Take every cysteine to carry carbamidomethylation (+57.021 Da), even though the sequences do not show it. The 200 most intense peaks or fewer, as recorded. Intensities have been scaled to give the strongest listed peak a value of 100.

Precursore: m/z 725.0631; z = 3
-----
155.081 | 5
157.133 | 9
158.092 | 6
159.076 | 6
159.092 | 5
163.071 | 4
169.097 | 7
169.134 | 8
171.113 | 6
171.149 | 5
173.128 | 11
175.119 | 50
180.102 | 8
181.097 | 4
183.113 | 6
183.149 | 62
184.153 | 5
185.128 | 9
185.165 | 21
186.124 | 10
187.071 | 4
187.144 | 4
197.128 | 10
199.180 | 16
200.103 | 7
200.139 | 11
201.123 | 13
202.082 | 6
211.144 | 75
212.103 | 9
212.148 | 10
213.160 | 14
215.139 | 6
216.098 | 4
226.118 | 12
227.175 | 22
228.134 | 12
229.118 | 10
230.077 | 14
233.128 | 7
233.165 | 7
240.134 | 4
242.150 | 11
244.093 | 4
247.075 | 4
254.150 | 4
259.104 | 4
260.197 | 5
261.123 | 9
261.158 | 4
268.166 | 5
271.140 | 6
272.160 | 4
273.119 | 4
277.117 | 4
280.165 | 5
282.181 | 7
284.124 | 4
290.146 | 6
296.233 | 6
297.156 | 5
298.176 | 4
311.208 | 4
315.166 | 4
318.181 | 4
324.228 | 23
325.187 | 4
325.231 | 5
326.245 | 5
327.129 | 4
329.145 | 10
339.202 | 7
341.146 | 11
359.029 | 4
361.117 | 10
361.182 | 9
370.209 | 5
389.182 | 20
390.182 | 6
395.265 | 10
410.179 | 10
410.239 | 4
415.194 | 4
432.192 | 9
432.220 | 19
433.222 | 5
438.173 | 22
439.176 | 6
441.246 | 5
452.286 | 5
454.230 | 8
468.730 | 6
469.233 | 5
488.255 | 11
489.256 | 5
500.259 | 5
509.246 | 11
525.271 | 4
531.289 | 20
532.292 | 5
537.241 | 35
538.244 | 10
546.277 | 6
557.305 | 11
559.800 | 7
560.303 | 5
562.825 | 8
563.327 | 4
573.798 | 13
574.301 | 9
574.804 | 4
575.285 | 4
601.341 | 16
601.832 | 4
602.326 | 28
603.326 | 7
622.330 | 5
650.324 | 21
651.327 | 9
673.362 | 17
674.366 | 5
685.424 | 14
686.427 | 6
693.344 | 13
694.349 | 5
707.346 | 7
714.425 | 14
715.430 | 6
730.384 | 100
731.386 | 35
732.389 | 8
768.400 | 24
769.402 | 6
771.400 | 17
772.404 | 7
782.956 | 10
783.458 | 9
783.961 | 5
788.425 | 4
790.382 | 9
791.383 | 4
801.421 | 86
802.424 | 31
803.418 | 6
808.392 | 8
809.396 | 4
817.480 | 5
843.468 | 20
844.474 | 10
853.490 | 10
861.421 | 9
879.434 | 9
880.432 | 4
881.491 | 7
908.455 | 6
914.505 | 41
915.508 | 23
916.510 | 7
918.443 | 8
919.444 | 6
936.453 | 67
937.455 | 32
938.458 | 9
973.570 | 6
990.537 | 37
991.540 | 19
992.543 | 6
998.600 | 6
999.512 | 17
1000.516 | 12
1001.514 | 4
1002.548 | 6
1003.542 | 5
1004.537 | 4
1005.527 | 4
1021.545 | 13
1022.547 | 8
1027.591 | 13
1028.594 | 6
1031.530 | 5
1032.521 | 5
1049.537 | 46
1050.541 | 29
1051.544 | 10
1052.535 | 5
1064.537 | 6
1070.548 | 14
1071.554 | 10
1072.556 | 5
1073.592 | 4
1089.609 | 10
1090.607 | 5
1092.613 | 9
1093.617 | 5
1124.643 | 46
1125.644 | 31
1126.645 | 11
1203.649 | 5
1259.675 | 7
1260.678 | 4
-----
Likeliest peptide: DANHVLGTAGIPLIAGAAVAADR [99%]
Molecular formula: C94H157N29O30
Theoretical neutral mass: 2172.1651 Da
Matched intensity: 63%
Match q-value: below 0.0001
Species: Aliivibrio salmonicida
Measured neutral mass: 2172.167 Da
Residues the ladder does not order: D1-A2, N3-H4
Fragment ions:
- int(IA-CO), 157.133
- y1-NH3, 158.092
- a2, 159.076
- int(LG), 171.113
- y1, 175.119
- y3 2+, 181.097
- int(IP-CO), 183.149
- int(IP-CO) isotope, 184.153
- int(IA), 185.128
- int(VL-CO), 185.165
- b2, 187.071
- int(LI-CO), 199.180
- int(AGA), 200.103
- int(IP), 211.144
- int(IP) isotope, 212.148
- int(VL), 213.160
- int(LI), 227.175
- int(AGI), 242.150
- int(LGT-H2O), 254.150
- int(GIP), 268.166
- int(AGAA), 271.140
- int(LGT), 272.160
- a3, 273.119
- y2, 290.146
- int(IPL), 324.228
- int(IPL) isotope, 325.231
- int(AGIP), 339.202
- y3, 361.182
- int(PLIA), 395.265
- a4, 410.179
- y4-NH3, 415.194
- y4, 432.220
- y4 isotope, 433.222
- b4, 438.173
- b4 isotope, 439.176
- int(PLIAG), 452.286
- b10 2+, 468.730
- b10 2+ isotope, 469.233
- a5, 509.246
- b11 2+, 525.271
- y5, 531.289
- y5 isotope, 532.292
- b5, 537.241
- b5 isotope, 538.244
- y12 2+, 562.825
- y12 2+ isotope, 563.327
- b12 2+, 573.798
- b12 2+ isotope, 574.301
- b12 2+ 2nd isotope, 574.804
- y6, 602.326
- y6 isotope, 603.326
- a6, 622.330
- b6, 650.324
- b6 isotope, 651.327
- y7, 673.362
- y7 isotope, 674.366
- b7, 707.346
- y8, 730.384
- y8 isotope, 731.386
- y8 2nd isotope, 732.389
- b8-H2O, 790.382
- b8-H2O isotope, 791.383
- y9, 801.421
- y9 isotope, 802.424
- b8, 808.392
- b8 isotope, 809.396
- b9-H2O, 861.421
- b9, 879.434
- b9 isotope, 880.432
- a10, 908.455
- y10, 914.505
- y10 isotope, 915.508
- y10 2nd isotope, 916.510
- b10-H2O, 918.443
- b10-H2O isotope, 919.444
- b10, 936.453
- b10 isotope, 937.455
- b10 2nd isotope, 938.458
- a11, 1021.545
- a11 isotope, 1022.547
- y11, 1027.591
- y11 isotope, 1028.594
- b11-H2O, 1031.530
- b11, 1049.537
- b11 isotope, 1050.541
- b11 2nd isotope, 1051.544
- y12, 1124.643
- y12 isotope, 1125.644
- y12 2nd isotope, 1126.645
- b13, 1259.675
- b13 isotope, 1260.678

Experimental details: The origin of the sample is Aliivibrio salmonicida LFI1238. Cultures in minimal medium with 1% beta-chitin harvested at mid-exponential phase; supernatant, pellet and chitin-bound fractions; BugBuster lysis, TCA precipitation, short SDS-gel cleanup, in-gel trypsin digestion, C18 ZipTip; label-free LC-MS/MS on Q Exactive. Sample details: strain: LFI1238; medium: minimal medium with 1% beta-chitin as sole carbon source; time: mid-exponential phase. The digesting enzyme was trypsin. Instrument: Q Exactive (fragmentation by HCD).